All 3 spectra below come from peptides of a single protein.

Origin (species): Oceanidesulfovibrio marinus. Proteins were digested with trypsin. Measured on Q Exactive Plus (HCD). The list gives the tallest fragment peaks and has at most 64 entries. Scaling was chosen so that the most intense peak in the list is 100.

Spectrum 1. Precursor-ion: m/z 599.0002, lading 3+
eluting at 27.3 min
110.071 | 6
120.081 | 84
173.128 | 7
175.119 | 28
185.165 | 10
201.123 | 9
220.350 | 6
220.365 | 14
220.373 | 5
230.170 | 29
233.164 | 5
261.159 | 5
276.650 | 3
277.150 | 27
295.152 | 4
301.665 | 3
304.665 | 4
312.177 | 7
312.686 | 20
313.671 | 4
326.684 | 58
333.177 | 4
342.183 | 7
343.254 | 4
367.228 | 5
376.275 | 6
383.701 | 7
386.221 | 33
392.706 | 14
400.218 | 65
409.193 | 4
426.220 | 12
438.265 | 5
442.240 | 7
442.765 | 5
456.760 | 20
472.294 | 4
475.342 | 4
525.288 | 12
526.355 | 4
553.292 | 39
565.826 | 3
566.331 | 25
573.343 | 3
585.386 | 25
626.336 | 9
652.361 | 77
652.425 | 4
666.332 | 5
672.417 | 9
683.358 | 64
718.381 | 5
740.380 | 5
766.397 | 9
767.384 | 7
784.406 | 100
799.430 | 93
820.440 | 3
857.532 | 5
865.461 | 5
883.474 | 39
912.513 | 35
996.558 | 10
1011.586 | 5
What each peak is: y1 +R at 175.119; y2 +H at 312.177; y3 +N at 426.220; y4 +V at 525.288; y5 +T at 626.336; y5^2+ at 313.671; y6 +G at 683.358; y6^2+ at 342.183; y7 +T at 784.406; y7^2+ at 392.706; y8 +V at 883.474; y8^2+ at 442.240; y9 +L at 996.558; b1 +[TMT6plex]-H at 367.228; b2 +A at 438.265; b3 +D at 553.292; b3^2+ at 277.150; b4 +V at 652.361; b4^2+ at 326.684; b5 +F at 799.430; b5^2+ at 400.218; b6 +L at 912.513; b6^2+ at 456.760; b7 +V at 1011.586; y2-NH3 at 295.152; y3-NH3 at 409.193; y5-H2O^2+ at 304.665; y6-NH3 at 666.332; y6-H2O^2+ at 333.177; y7-H2O at 766.397; y7-NH3 at 767.384; y7-H2O^2+ at 383.701; y8-H2O at 865.461; int VT-CO at 173.128; int VT at 201.123; int FL-CO at 233.164; int FL at 261.159; immonium H at 110.071; immonium F at 120.081; intact tag at 230.170
Sequence: [TMT6plex]-HADVFLVTGTVNHR, 99%

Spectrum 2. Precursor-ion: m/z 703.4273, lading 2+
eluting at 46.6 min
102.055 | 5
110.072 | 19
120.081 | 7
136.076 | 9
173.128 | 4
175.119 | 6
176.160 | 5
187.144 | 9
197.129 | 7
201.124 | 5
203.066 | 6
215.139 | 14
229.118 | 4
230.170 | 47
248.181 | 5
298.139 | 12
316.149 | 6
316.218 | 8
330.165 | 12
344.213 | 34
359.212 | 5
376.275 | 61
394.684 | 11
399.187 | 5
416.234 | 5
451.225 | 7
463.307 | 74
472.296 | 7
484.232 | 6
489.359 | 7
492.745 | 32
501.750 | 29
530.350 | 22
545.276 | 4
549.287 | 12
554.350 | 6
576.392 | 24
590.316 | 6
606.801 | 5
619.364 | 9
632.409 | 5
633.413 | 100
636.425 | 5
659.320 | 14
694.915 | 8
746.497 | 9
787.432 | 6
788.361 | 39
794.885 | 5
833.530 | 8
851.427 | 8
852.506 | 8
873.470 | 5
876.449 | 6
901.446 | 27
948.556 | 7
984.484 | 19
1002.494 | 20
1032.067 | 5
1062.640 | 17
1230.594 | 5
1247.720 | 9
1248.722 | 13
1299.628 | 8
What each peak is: y1 +K[TMT6plex] at 376.275; y2 +I at 489.359; y3 +F at 636.425; y5 +SE at 852.506; y7 +PI at 1062.640; b1 +[TMT6plex]-N at 344.213; b3 +PI at 554.350; y6-NH3 at 948.556; a1 at 316.218; precursor-NH3^2+ at 694.915; immonium E at 102.055; immonium F at 120.081; intact tag at 230.170
Sequence: [TMT6plex]-NPISEFIK[TMT6plex], 99%

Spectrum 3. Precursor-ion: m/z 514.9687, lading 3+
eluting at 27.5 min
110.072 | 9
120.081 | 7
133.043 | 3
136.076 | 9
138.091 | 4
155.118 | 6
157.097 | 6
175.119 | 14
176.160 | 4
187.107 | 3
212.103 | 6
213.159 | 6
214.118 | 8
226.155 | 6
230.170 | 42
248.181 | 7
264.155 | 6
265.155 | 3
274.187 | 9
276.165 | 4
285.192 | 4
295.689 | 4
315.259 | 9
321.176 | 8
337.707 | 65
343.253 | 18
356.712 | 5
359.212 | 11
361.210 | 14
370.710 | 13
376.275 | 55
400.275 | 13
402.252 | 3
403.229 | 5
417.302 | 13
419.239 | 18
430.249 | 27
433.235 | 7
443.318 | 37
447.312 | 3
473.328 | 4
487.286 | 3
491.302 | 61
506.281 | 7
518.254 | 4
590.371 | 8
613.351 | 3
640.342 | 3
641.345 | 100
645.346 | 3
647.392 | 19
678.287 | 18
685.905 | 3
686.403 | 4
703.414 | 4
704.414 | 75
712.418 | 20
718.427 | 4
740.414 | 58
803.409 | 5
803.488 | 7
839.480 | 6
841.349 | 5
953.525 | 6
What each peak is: y1 +K[TMT6plex] at 376.275; y2 +D at 491.302; y3 +V at 590.371; y3^2+ at 295.689; y4 +G at 647.392; y5 +G at 704.414; y6 +V at 803.488; b1 +[TMT6plex]-E at 359.212; b2 +A at 430.249; b4 +PN at 641.345; b5 +V at 740.414; b6 +V at 839.480; b8 +GG at 953.525; y5-H2O at 686.403; a4 at 613.351; a5 at 712.418; int VG at 157.097; int PN at 212.103; int NV at 214.118; intact tag at 230.170
Sequence: [TMT6plex]-EAPNVVGGVDK[TMT6plex], 99%

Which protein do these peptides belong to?
NADH-quinone oxidoreductase subunit NuoB (nuoB, A0A6M4X5I3).

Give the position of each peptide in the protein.
NPISEFIK (2-9), HADVFLVTGTVNHR (56-69), EAPNVVGGVDK (102-112).

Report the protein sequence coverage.
22% coverage, from 33 of 147 residues.